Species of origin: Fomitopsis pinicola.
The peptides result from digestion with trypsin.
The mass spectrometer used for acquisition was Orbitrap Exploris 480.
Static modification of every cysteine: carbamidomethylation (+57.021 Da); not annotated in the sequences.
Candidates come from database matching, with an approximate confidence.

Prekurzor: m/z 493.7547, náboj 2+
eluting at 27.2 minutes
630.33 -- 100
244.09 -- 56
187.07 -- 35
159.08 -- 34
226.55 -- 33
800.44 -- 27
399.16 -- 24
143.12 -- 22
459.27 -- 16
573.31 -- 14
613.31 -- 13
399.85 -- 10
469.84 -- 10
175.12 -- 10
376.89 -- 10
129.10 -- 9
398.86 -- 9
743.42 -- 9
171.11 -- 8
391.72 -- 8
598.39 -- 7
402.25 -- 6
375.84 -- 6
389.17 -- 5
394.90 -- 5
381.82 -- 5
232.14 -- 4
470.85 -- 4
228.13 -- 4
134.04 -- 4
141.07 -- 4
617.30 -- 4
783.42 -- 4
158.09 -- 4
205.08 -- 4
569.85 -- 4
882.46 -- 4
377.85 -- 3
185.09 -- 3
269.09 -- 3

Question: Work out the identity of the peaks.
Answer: 175.12 -> y1; 232.14 -> y2; 402.25 -> y4; 459.27 -> y5; 573.31 -> y6; 630.33 -> y7; 743.42 -> y8; 800.44 -> y9; 187.07 -> b2; 244.09 -> b3; 158.09 -> y1-17; 613.31 -> y7-17; 783.42 -> y9-17; 159.08 -> a2; 143.12 -> int GL-28; 171.11 -> int GL; 228.13 -> int GLG

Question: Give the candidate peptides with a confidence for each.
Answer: DAGLGNGGLGR
How sure: 99%
Could also be: none